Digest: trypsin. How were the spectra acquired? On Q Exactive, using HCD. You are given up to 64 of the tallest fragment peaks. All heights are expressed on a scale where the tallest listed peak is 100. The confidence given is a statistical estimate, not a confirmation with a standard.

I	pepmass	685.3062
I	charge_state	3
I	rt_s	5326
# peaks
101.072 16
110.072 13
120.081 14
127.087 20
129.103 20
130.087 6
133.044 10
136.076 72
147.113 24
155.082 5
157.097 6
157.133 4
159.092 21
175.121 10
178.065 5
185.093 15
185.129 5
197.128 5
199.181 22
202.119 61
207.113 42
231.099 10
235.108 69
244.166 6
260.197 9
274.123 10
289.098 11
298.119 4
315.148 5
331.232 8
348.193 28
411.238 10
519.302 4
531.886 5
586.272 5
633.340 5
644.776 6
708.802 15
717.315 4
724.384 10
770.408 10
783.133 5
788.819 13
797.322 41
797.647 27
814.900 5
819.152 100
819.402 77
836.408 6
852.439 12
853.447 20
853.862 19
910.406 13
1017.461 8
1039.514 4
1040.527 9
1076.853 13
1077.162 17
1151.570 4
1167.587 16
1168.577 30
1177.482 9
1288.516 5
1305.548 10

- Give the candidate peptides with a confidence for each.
  * YALIC[Carbamidomethyl]QQC[Carbamidomethyl]C[Carbamidomethyl]SHNGMALK (confidence 99%)

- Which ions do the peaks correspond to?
  136.076: Imm-Y; 235.108: b2; 207.113: a2; 797.322: y13(2+); 348.193: b3; 147.113: y1; 129.103: y1-H2O; 853.862: y14(2+); 101.072: Imm-Q; 708.802: y12-NH3(2+); 110.072: Imm-H; 910.406: y15(2+); 788.819: y13-NH3(2+); 1305.548: y11; 133.044: Imm-C(cam); 770.408: y7; 1177.482: y10; 260.197: y2; 1017.461: y9; 331.232: y3; 130.087: y1-NH3; 633.340: y6; 1288.516: y11-NH3; 519.302: y5; 717.315: y12(2+)